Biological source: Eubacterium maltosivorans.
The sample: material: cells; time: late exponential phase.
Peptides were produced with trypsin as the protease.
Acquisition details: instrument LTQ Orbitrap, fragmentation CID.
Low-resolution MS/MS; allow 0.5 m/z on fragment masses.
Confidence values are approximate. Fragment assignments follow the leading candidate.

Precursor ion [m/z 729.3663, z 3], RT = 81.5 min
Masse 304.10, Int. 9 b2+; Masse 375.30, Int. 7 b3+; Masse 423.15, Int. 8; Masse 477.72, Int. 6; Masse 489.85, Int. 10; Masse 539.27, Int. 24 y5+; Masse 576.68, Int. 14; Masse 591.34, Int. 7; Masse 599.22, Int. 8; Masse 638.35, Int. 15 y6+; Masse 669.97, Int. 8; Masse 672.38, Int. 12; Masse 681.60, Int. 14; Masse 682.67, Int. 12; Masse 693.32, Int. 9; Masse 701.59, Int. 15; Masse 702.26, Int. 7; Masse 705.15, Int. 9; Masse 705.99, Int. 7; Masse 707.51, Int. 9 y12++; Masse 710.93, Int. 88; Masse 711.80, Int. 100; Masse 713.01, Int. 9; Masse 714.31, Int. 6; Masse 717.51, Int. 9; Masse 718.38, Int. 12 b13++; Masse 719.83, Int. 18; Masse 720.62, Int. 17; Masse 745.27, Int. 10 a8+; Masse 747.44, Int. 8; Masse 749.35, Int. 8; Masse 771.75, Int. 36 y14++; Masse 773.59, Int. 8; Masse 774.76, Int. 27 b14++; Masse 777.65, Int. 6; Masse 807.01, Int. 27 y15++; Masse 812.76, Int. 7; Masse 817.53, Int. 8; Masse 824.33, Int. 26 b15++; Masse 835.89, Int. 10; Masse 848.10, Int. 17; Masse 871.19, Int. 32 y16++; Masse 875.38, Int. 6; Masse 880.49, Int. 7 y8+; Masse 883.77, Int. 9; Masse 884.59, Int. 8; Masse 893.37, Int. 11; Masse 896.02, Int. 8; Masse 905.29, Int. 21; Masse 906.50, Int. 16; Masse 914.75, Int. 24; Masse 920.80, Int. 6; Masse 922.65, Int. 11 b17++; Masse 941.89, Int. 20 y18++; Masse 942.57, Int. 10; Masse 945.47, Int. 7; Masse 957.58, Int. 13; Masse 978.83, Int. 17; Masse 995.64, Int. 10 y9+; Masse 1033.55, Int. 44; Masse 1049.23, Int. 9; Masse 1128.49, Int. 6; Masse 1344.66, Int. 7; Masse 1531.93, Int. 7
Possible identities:
#1 C(+71.04)EAAQAAGRFDDEIVPVPVK (prob. 99%)
Modifications: propionamide on C1 | Chemical formula: C95H152N26O31S | Calculated monoisotopic mass: 2185.0838 Da | Mass error: -3.1 ppm | Backbone bonds with an ion: 12 of 19 | From protein: Acetyl-CoA acetyltransferase (CPZ25_015195, A0A4V1GMA6) | Order not fixed by the main ion series: C1-E2, A7-G8, R9-D11, P16-V17, P18-K20